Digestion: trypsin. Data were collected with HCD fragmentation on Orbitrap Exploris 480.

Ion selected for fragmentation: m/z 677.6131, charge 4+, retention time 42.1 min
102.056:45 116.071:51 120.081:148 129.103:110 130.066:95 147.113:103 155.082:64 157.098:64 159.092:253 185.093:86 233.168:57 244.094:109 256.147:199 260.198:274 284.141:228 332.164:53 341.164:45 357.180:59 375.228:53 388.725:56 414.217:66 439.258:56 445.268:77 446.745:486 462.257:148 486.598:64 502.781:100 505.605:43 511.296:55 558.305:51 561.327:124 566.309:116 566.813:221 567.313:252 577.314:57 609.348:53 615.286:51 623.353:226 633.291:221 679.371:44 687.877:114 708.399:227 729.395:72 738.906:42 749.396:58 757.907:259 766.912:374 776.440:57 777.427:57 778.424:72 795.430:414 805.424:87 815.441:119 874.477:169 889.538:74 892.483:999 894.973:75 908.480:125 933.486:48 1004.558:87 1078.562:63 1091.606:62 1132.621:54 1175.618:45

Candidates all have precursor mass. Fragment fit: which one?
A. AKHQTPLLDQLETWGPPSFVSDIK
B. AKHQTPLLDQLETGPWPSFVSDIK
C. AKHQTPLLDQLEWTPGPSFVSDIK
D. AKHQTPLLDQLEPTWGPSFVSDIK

B

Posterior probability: 0.99
Fragment assignments: 892.483 = y8, 446.745 = y8(2+), 795.430 = y7, 766.912 = b14(2+), 260.198 = y2, 757.907 = b14-H2O(2+), 159.092 = W immonium, 567.313 = b10(2+) M+1, 284.141 = int(PW), 708.399 = y6, 623.353 = b11(2+), 566.813 = b10(2+), 633.291 = int(PSFVSD), 256.147 = int(PW-CO), 874.477 = y8-H2O, 462.257 = y4, 120.081 = F immonium, 908.480 = b16(2+), 561.327 = y5, 815.441 = b15(2+), 566.309 = b5, 687.877 = b12(2+), 129.103 = y1-H2O, 244.094 = int(DQ), 147.113 = y1, 502.781 = b9(2+), 1004.558 = b9, 185.093 = int(PS), 445.268 = b8(2+), 889.538 = b8, 729.395 = b13-H2O(2+), 155.082 = int(GP), 157.098 = int(PS-CO), 1078.562 = y9, 357.180 = int(LDQ), 749.396 = b20(3+), 777.427 = y7-H2O, 776.440 = b7, 388.725 = b7(2+), 439.258 = int(PLLD), 1132.621 = b10, 332.164 = int(PSF), 375.228 = y3, 558.305 = b10-NH3(2+), 341.164 = int(GPW), 1175.618 = y10, 102.056 = E immonium, 679.371 = b12-NH3(2+)